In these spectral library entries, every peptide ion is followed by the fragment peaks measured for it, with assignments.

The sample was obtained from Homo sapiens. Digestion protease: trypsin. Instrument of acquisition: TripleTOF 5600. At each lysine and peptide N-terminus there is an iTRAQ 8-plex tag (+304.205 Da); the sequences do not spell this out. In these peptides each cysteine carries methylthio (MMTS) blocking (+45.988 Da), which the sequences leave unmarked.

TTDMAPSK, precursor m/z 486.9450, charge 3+
104.0549 13 Imm-M
136.0768 19
141.0960 12
143.1038 29
145.1069 26
147.1086 17
149.1167 10
157.0989 10
158.0844 12
159.1046 9
161.1108 11
162.0946 10
163.1063 12
169.1348 14
175.1203 10
201.1818 70
203.1832 21
205.1895 10
219.1943 37
221.1954 12
304.2198 9
305.2090 34 intact tag
376.2473 26
388.2491 19
406.2616 15 b(1)
420.2368 8
445.2751 12
451.3153 100 y(1)
521.2792 20
538.3447 52 y(2)
604.3301 11 b(3)-H2O
614.3798 43
622.3323 89 b(3)
635.4025 34 y(3)
635.4079 17
648.3594 41
669.4073 10
747.3776 8
753.3608 44 b(4)
824.4012 10 b(5)
Assignment confidence: high, 90%

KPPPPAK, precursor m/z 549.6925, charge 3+
110.0718 14
126.0552 25
139.0889 17
141.0995 22
143.1032 54
145.1058 37
147.1109 24
149.1164 13
158.0832 16
159.1062 16
160.0901 15
161.1103 20
162.0963 13
163.1040 20
167.1190 13
175.1199 23
195.1167 15
201.1823 100
203.1849 41
205.1902 14
219.1935 57
304.2218 13
305.2092 34
310.2076 14 y(3)^2+
358.7343 33 y(4)^2+
369.2592 65 b(1)^2+
407.2589 24 y(5)^2+
451.3156 64 y(1)
519.3354 16
522.3529 17 y(2)
619.4072 64 y(3)
716.4608 72 y(4)
717.4886 13
737.5039 53 b(1)
794.3838 15
813.5226 21 y(5)
910.5658 18 y(6)
910.5759 29
1098.5662 14
1647.0890 15
Assignment confidence: very high, 99%